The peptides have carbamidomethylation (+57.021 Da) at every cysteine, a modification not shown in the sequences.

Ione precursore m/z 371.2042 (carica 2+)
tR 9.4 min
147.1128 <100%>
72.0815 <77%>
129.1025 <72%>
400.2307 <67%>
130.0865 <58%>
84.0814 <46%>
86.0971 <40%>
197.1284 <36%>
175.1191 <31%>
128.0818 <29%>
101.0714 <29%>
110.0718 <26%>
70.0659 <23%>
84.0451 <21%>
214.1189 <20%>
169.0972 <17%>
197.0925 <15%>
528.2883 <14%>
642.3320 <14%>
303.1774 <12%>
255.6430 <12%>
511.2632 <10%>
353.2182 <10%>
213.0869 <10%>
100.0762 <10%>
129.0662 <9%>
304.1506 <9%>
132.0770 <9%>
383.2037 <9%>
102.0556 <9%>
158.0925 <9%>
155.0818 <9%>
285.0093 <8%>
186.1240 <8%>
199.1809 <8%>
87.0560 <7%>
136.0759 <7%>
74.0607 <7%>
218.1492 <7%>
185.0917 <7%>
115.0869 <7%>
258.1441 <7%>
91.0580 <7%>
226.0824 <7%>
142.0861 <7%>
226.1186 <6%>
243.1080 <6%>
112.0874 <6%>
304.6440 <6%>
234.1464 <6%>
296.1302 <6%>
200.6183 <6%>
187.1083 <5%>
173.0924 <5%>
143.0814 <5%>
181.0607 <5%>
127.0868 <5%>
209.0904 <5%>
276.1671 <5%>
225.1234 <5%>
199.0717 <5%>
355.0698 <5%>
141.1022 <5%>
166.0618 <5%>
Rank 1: VNQPGAR
Confidence: 99%
Formula: C30H52N12O10
Cleavages seen: 5 of 6
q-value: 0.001
Protein match: Small ribosomal subunit protein uS9m (mrps-9, P34388)
Taxon: Caenorhabditis elegans
Measured neutral mass: 740.394 Da
Order not fixed by the main ion series: G5-A6
Peaks accounted for:
imm. P	70.0659
imm. V	72.0815
imm. Q-NH3	84.0451
imm. N	87.0560
imm. Q	101.0714
imm. R-NH3	112.0874
y1-NH3	158.0925
y1	175.1191
a2	186.1240
b2-NH3	197.0925
y4++	200.6183
b2	214.1189
PGA internal	226.1186
y3	303.1774
y4-NH3	383.2037
y4	400.2307
y5-NH3	511.2632
y5	528.2883
y6	642.3320

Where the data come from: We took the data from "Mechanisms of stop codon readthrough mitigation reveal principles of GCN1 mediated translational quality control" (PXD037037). Species listed for the study: Caenorhabditis elegans and Homo sapiens. Proteolytic enzyme: trypsin. Spectra were acquired by HCD fragmentation; the instrument was Q Exactive HF.